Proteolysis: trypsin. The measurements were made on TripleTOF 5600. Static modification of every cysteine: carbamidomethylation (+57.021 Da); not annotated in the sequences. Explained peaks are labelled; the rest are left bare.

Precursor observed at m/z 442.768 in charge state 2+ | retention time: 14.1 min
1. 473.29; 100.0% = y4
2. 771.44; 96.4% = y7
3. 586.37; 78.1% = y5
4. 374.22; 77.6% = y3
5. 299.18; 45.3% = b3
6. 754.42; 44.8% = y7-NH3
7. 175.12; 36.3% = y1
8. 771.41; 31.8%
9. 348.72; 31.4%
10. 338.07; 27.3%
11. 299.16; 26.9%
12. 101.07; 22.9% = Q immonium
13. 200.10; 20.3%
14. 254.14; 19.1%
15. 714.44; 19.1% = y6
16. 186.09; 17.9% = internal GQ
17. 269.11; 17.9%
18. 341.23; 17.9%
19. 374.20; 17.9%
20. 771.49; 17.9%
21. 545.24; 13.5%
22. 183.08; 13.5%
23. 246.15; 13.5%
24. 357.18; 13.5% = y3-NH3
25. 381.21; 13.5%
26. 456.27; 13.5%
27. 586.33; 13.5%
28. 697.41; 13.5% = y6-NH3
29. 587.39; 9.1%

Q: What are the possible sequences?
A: IGQLVAQR, probability 99%

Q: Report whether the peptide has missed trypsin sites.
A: Missed cleavages: none.

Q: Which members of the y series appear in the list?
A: y1, y3, y4, y5, y6 and y7.